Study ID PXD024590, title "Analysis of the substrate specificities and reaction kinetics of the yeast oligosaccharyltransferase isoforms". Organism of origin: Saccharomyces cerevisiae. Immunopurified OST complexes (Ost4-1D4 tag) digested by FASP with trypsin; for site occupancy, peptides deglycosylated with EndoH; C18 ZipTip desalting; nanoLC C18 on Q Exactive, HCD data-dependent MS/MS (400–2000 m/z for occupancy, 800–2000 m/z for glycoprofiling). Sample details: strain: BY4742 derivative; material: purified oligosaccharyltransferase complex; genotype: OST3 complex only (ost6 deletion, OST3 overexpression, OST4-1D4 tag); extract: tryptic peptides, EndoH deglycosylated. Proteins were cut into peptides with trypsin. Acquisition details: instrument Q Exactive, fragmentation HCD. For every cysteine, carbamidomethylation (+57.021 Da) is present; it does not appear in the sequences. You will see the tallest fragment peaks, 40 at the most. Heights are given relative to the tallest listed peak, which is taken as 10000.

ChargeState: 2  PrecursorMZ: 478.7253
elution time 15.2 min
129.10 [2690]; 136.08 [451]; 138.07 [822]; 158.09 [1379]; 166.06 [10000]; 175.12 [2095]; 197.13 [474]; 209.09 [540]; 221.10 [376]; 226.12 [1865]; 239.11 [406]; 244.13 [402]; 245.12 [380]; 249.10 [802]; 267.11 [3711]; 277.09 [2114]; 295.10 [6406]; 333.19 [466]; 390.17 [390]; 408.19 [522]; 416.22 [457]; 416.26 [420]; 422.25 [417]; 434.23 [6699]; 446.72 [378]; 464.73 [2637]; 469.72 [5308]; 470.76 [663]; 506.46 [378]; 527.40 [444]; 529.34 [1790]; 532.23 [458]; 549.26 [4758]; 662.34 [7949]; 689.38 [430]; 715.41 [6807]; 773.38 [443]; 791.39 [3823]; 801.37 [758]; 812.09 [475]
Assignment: (fo)-HELDTASR
Match probability: 0.90
Modified residues: formylation on the N-terminus
Formula: C38H61N13O16
Theoretical neutral mass: 955.4359 Da
Bonds covered: 6 of 7
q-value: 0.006
Observed mass: 955.436 Da
Stretches of unproven order: A6-S7
Ions assigned:
ion	m/z
a1	138.07
y1-NH3	158.09
b1	166.06
y1	175.12
y2-NH3	245.12
a2	267.11
b2-H2O	277.09
b2	295.10
y3	333.19
b3-H2O	390.17
b3	408.19
y4-H2O	416.22
y4	434.23
parent-H2O 2+	469.72
y5-NH3	532.23
y5	549.26
y6	662.34
y7-H2O	773.38
y7	791.39